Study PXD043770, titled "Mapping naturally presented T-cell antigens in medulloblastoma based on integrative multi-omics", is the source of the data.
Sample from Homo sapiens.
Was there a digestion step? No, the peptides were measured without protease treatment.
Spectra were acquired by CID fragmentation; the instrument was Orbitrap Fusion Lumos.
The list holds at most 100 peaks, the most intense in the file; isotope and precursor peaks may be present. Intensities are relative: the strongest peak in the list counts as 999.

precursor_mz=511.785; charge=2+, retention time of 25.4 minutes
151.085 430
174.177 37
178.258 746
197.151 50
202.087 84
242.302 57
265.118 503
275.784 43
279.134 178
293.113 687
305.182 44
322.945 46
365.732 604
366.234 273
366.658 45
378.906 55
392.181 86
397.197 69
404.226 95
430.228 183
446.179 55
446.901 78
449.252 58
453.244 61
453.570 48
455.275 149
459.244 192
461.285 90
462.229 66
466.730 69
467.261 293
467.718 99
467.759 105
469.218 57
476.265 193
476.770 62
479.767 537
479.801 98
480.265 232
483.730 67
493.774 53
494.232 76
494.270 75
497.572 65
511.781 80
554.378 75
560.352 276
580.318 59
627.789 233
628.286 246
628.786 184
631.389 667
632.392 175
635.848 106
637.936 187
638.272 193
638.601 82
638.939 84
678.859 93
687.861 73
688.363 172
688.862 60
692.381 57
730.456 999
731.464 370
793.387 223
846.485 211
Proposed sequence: YEVAVRKSA, 0.99
Molecular formula: C45H75N13O14
Calculated mass: 1021.5556 Da
Share of listed intensity explained: 44%
Protein match: Peroxisomal acyl-coenzyme A oxidase 1 (ACOX1, Q15067)
Protein positions: 60-68
Species: Homo sapiens
Precursor neutral mass: 1021.555 Da
Order taken from the database: Y1-E2
Peaks accounted for: 265.118 a_2, 293.113 b_2, 305.182 y_3, 365.732 y_7^2+, 366.234 y_7^2+ 13C, 392.181 b_3, 461.285 y_4, 467.261 b_8^2+, 467.759 b_8^2+ 13C, 560.352 y_5, 631.389 y_6, 632.392 y_6 13C, 730.456 y_7, 731.464 y_7 13C, 846.485 b_7